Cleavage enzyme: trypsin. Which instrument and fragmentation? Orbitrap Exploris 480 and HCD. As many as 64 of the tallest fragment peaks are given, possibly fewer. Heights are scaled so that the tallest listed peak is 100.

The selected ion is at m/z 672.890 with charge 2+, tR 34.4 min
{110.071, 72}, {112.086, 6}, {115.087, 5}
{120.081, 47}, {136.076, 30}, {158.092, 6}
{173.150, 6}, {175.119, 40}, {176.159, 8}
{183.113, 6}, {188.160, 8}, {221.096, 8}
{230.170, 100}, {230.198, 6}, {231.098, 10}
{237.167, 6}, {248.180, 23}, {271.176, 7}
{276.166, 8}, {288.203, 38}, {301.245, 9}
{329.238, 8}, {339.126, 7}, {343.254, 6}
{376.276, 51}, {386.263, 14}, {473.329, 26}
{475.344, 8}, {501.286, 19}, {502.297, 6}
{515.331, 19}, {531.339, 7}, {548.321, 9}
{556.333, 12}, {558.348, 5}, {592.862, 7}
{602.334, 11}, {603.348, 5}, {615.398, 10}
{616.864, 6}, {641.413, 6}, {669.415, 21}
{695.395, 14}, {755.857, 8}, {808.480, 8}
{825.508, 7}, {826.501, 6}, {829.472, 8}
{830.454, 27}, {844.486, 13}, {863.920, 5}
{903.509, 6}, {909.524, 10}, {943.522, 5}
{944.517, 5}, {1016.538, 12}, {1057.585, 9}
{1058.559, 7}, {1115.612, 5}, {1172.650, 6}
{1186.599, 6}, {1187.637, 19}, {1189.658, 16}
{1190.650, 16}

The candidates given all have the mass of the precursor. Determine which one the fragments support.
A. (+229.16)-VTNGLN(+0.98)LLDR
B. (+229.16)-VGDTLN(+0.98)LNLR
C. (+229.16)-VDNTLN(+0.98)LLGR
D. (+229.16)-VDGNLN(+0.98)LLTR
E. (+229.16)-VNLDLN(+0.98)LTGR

(+229.16)-VGDTLN(+0.98)LNLR, labeled B. Ion matches (b and y): 4 for A, 12 for B, 3 for C, 6 for D and 3 for E.

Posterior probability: 98%
Fragment assignments:
ion	m/z
R-NH3 immonium	112.09
y1-NH3	158.09
y1	175.12
cleaved tag	230.17
y2-NH3	271.18
y2	288.20
a1	301.25
b1	329.24
b2	386.26
b3	501.29
y4	515.33
b4	602.33
b6	830.45
y7	844.49
b7	943.52
y9	1016.54
b8	1057.59